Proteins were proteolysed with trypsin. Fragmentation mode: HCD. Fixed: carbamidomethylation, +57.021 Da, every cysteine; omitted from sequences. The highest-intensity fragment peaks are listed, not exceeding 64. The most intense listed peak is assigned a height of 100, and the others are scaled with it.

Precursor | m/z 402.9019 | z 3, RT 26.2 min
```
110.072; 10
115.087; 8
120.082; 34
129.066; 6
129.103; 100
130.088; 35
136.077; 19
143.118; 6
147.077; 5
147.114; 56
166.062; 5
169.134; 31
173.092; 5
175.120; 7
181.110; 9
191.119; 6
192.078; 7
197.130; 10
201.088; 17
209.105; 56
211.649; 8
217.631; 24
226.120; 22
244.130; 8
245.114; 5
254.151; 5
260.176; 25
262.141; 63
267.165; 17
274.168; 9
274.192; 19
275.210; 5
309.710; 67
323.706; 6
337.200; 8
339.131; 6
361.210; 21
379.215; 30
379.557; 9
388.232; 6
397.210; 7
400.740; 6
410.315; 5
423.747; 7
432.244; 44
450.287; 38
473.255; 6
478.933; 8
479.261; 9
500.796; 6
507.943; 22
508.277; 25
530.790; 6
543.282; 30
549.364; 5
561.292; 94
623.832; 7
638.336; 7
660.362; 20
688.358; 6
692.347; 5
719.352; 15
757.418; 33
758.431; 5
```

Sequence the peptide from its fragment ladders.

Neutral precursor mass: 1205.684 Da, from m/z 402.9019 at charge 3+.

y series, read from the C-terminus, starting from water plus a proton (19.018):
y1 147.114: +128.096 = K
y2 262.141: +115.027 = D
y3 361.210: +99.069 = V
y4 432.244: +71.034 = A
y5 561.292: +129.048 = E
y6 660.362: +99.070 = V
y7 757.418: +97.056 = P
How far from the last y ion to MH+? 449.27 = a stretch that the mass alone does not identify

b ladder, read from the N-terminal end, beginning with a proton (1.007):
b2 209.105: +208.098 = tentatively A + H, order unknown
b3 337.200: +128.095 = K
b4 450.287: +113.087 = L/I

That gives {208.098}KLPVEAVDK; these steps do not settle the rest. Any L could be I.

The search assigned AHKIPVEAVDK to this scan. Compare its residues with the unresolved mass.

Gap 208.098 -> AH (208.096)
Calculated mass 1205.677 Da; observed 1205.684 Da.

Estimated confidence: very strong
Fragment annotation: 110.072: H immonium, 129.103: y1-H2O, 130.088: y1-NH3, 147.114: y1, 169.134: int PV-CO, 173.092: int EA-CO, 181.110: y3++, 197.130: int PV, 201.088: int EA, 209.105: b2, 244.130: y2-H2O, 245.114: y2-NH3, 262.141: y2, 274.168: b5++, 323.706: b6++, 337.200: b3, 361.210: y3, 379.215: y7++, 388.232: b7++, 397.210: int PVEA, 423.747: b8++, 432.244: y4, 450.287: b4, 530.790: b10++, 543.282: y5-H2O, 561.292: y5, 660.362: y6, 757.418: y7, 758.431: b7-NH3